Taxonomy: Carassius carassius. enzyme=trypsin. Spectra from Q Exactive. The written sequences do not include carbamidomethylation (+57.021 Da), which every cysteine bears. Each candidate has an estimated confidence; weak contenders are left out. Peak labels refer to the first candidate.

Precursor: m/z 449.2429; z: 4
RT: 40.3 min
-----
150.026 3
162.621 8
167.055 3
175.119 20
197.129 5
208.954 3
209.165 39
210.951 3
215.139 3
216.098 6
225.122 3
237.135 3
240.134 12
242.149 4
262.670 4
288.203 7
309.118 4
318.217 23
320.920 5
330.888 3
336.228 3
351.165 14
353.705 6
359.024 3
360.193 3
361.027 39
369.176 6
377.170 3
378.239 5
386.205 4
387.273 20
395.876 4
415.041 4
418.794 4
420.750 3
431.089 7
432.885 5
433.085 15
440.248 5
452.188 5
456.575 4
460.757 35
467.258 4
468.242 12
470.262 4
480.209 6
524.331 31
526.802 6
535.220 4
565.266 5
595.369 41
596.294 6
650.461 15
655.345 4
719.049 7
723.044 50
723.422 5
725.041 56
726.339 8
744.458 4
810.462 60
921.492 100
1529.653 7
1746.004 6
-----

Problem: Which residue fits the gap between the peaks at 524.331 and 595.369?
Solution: The spacing comes out at 71.038. That corresponds to alanine (A), residue mass 71.037.

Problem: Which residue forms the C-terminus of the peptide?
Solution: Arginine (R)

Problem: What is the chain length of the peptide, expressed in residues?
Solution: Residues: 15.

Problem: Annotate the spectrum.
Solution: 175.119: y1; 216.098: int QS; 237.135: int HV; 240.134: b2-17; 242.149: int LQ; 262.670: y4^2; 288.203: y2; 353.705: y6-17^2; 369.176: b3-17; 386.205: b3; 387.273: y3; 460.757: y8-18^2; 467.258: b4-18; 468.242: b4-17; 470.262: y12^3; 524.331: y4; 595.369: y5; 596.294: b5-18; 655.345: y11^2; 723.422: y6; 726.339: b6-17; 810.462: y7; 921.492: y8-17

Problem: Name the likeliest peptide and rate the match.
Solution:
1. QKEVEELQSQAHVLR - very high

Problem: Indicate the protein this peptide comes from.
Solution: Spectrin beta chain (LOC113110710, A0A6P6QAS1, Carassius auratus), residues 1433 to 1447 (shared; other genes: 1).

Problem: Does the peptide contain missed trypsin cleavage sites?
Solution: Cleavage was missed after K2, for a total of 1.

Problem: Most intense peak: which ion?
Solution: m/z 921.492: y8-17, the last 8 residues (QSQAHVLR), charge 1+ after loss of ammonia.